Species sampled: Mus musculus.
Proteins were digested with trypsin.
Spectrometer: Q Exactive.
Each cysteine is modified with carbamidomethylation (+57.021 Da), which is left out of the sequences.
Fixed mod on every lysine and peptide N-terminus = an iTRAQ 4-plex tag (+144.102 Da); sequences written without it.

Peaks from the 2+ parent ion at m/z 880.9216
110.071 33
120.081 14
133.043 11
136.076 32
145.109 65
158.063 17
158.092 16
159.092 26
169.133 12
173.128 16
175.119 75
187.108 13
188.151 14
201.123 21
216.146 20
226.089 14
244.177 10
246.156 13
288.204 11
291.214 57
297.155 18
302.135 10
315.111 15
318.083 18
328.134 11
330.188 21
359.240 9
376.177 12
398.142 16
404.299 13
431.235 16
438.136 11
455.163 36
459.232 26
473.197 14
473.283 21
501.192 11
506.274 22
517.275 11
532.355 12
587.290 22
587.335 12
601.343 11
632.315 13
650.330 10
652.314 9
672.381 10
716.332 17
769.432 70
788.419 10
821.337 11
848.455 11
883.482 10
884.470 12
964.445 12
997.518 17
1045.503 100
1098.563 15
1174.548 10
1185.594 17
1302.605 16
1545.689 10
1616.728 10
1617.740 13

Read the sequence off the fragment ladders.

Taking the precursor at m/z 880.9216 with its charge of 2+, we get a neutral mass of 1759.829 Da.

Here is the y series, read from the C-terminus and starting from water plus a proton (19.018):
y1 175.119: +156.101 = R
y2 246.156: +71.037 = A
y3 359.240: +113.084 = L/I
y ion 788.419: +429.179 = a stretch that the mass alone does not identify
y ion 1045.503: +257.084 = a gap (could be C(+57.02) + P, or E + Q, in either order)
y ion 1174.548: +129.045 = E
y ion 1302.605: +128.057 = Q
y ion 1545.689: +243.084 = a gap (could be D + Q, or E + N, or G + W, in either order)
From the final y ion to the whole peptide (MH+): 215.15 = A with the terminal +144.10

b series from the N-terminal end, starting value H+ (1.007):
b1 216.146: +215.139 = A with the terminal +144.10
b2 330.188: +114.042 = N
b3 459.232: +129.044 = E
b4 587.290: +128.058 = Q
b5 716.332: +129.042 = E

From these steps alone: ANEQE<gap 257.084><gap 429.179>LAR. I and L are not distinguished.

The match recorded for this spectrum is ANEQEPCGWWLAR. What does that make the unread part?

257.084 Da is PC[Carbamidomethyl], whose residues add up to 257.083.
429.179 Da is GWW, whose residues add up to 429.180.
Its calculated mass is 1759.822 Da, and the precursor gives 1759.829.

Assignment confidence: 99%
Fragment ions: 1045.503: y8, 175.119: y1, 145.109: cleaved tag, 459.232: b3, 159.092: Imm-W, 587.290: b4, 330.188: b2, 216.146: b1, 716.332: b5, 158.092: y1-17, 431.235: a3, 1302.605: y10, 315.111: int(PCG), 188.151: a1, 246.156: y2, 133.043: Imm-C(cam), 501.192: int(NEQE), 1545.689: y12, 788.419: y6, 1174.548: y9, 359.240: y3